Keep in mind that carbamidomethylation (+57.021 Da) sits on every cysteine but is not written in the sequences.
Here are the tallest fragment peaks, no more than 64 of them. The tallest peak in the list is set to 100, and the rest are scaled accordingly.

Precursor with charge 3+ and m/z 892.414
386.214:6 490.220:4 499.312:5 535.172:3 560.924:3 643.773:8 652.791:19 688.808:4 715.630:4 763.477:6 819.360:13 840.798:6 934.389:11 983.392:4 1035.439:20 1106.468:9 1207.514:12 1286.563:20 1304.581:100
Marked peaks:
y12²⁺	652.791
y7	819.360
y8	934.389
y9	1035.439
y10	1106.468
y11	1207.514
y12-H2O	1286.563
y12	1304.581
Possible peptides:
1. SALNIQNSNAESAAPTATDGNEESQR | about even

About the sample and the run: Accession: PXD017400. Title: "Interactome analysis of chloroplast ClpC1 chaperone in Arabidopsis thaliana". Taxon: Arabidopsis thaliana. Recorded for this sample: material: rosette leaf, StrepTactin affinity eluate. The proteins underwent trypsin digestion. The instrument was Q Exactive.